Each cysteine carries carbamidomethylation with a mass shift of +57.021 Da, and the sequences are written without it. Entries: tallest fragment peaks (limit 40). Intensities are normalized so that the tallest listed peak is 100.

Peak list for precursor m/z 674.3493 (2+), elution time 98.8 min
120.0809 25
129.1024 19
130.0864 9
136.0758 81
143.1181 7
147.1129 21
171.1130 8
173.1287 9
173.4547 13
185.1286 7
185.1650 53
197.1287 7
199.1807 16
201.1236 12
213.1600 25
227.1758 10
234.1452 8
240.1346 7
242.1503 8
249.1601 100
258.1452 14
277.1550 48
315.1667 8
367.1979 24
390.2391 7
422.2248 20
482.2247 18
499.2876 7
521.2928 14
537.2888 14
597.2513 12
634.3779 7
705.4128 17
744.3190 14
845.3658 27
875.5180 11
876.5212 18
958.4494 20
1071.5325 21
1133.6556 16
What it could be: {"YIILTFDDGYK": "90%"}
Formula: C65H94N12O19
Mass error: +6.1 ppm
Bonds covered: 8 of 10
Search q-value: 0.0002
Ion assignments:
mz,ion
249.1601,a(2)
136.0758,immonium Y
277.1550,b(2)
845.3658,y(7)
120.0809,immonium F
367.1979,y(3)
1071.5325,y(9)
147.1129,y(1)
958.4494,y(8)
129.1024,y(1)-H2O
482.2247,y(4)
199.1807,II-CO internal
744.3190,y(6)
597.2513,y(5)
227.1758,II internal
130.0864,y(1)-NH3
390.2391,b(3)
Probably mixed in: VLSGLGIAIVSTSK (2+, m/z 672.91): b(2) 213.1600, y(2) 234.1452, y(4) 422.2248, y(5) 521.2928, y(6) 634.3779, y(7) 705.4128, y(9) 875.5180

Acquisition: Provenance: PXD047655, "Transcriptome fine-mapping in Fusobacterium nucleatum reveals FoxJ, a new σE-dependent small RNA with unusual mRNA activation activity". Derived from Fusobacterium nucleatum subsp. nucleatum ATCC 23726. enzyme=trypsin. The measurements used Orbitrap Fusion as the mass spectrometer and HCD for fragmentation.